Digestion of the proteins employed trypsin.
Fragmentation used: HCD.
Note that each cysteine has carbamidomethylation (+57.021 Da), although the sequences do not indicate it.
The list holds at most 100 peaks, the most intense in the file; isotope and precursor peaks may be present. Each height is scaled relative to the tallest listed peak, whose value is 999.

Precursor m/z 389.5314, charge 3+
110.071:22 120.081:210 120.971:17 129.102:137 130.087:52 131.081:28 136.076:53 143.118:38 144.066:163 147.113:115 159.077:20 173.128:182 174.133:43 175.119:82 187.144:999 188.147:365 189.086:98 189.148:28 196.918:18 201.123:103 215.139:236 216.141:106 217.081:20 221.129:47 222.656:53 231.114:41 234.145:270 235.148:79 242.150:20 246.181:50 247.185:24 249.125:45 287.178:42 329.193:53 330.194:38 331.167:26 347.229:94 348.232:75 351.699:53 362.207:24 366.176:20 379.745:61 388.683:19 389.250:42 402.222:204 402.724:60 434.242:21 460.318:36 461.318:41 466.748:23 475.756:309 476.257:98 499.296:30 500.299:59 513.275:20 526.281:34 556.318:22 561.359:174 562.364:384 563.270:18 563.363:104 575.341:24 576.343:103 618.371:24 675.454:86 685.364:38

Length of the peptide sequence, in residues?
Residue count: 9.

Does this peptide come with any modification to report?
No.

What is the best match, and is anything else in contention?
DTFTEELRR
How sure: 99%
Other possibilities: none in contention

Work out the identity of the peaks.
175.119 y1, 222.656 y3^2, 287.178 y4^2, 351.699 y5^2, 402.222 y6^2, 475.756 y7^2, 526.281 y8^2, 217.081 b2, 556.318 y4-NH3, 685.364 y5-NH3, 466.748 y7-H2O^2, 189.086 a2, 120.081 imm F, 402.724 y6^2 13C, 476.257 y7^2 13C